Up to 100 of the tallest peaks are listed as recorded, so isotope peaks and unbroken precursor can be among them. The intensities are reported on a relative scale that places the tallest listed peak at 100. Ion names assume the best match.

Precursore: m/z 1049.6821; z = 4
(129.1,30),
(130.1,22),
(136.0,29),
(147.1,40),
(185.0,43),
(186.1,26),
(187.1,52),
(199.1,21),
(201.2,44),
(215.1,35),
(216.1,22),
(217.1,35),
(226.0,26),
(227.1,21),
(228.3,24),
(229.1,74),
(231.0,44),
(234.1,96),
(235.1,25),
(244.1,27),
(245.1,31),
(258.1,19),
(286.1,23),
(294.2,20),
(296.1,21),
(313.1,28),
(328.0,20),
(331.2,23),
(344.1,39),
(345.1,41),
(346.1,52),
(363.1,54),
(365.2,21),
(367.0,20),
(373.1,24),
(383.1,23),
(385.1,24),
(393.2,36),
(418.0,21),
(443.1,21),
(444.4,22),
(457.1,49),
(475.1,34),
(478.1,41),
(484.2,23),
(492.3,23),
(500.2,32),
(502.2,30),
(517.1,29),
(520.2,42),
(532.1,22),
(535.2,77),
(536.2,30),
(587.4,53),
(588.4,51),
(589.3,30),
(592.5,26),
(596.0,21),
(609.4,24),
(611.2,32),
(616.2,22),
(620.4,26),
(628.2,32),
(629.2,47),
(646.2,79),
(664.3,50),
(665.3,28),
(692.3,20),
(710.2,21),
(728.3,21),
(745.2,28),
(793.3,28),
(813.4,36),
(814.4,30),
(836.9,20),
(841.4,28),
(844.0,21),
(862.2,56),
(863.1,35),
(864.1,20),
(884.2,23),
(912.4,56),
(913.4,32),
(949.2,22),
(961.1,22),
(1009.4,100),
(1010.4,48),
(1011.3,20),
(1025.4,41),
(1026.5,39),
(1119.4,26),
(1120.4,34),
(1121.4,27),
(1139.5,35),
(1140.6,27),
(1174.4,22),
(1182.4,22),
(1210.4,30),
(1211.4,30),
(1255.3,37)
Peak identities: no assignments
Likeliest peptide: no peptide assigned

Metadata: The sample originates from Mus musculus. Sample conditions: material: endothelial cells; extract: phosphopeptide enrichment, TiO2. Instrument of acquisition: Orbitrap Fusion Lumos. MS2 resolution: low (0.5 m/z tolerance).